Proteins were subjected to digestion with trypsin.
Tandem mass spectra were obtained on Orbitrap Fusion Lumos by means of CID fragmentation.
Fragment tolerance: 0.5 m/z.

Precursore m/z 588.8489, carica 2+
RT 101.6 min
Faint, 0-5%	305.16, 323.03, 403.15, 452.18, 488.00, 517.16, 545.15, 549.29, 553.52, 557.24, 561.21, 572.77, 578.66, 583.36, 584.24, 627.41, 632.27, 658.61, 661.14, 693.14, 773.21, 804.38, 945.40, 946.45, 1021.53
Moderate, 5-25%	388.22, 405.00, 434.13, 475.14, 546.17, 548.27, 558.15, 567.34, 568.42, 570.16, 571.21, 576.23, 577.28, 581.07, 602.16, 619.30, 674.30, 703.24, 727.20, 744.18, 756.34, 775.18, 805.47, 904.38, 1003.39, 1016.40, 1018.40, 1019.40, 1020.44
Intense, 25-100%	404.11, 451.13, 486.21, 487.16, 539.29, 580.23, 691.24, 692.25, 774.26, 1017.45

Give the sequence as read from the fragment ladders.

Precursor record: m/z 588.8489 | charge 2+ | neutral mass 1175.683 Da.

The b series is read from the N-terminus and starts from a proton (1.007):
b1 434.13: +433.12 = E with the terminal +304.21
b3 576.23: +142.10 = a mass that would fit A + A
b4 691.24: +115.01 = D
b5 804.38: +113.14 = L/I
Last b ion to MH+ minus water: 354.30 = a stretch of undetermined residues

From these steps alone: (+304.21)-E<gap 142.10>DL<gap 354.30>. L = Leu or Ile.

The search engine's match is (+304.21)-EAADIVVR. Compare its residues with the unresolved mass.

The gap of 142.10 is AA, calculated 142.074.
The gap of 354.30 is VVR, calculated 354.238.
Calculated mass 1175.683 Da; observed 1175.683 Da.

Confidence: fairly high
Fragment assignments: b1 at 434.13; y4 at 486.21; a3 at 548.27; b3-H2O at 558.15; b3 at 576.23; b3 isotope at 577.28; p-H2O^2+ at 580.23; y5-H2O at 583.36; b4 at 691.24; b5 at 804.38